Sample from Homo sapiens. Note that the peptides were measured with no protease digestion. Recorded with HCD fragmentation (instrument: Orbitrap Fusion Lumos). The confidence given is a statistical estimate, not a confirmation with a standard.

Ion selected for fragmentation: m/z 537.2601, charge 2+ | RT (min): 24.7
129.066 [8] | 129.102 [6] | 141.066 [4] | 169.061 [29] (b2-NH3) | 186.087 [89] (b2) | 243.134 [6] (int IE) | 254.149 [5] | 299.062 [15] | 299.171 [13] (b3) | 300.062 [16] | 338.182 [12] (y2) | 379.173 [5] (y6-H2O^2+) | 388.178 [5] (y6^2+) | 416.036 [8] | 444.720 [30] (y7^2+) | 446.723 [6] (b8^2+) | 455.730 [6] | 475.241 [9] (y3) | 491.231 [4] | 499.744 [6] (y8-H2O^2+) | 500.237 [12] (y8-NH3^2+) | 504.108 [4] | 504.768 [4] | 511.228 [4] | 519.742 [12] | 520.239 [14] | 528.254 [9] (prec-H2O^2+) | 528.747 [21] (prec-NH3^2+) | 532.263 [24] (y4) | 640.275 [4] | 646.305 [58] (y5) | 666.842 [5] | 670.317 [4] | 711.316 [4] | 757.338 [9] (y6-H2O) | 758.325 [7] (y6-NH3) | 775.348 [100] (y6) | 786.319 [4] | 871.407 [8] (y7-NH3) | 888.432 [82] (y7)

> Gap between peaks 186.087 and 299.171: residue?
Here the gap is 113.084, a match for leucine or isoleucine (L/I) with its residue mass of 113.084.

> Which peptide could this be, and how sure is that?
GQIENGHRY (secure)

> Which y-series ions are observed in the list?
y2, y3, y4, y5, y6 and y7.

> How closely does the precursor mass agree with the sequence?
Against the calculated m/z of 537.2598, the error is +0.6 ppm.

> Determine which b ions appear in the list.
b2, b3 and b8.

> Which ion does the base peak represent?
The peak at m/z 775.348 is y6: the last 6 residues (ENGHRY), charge 1+.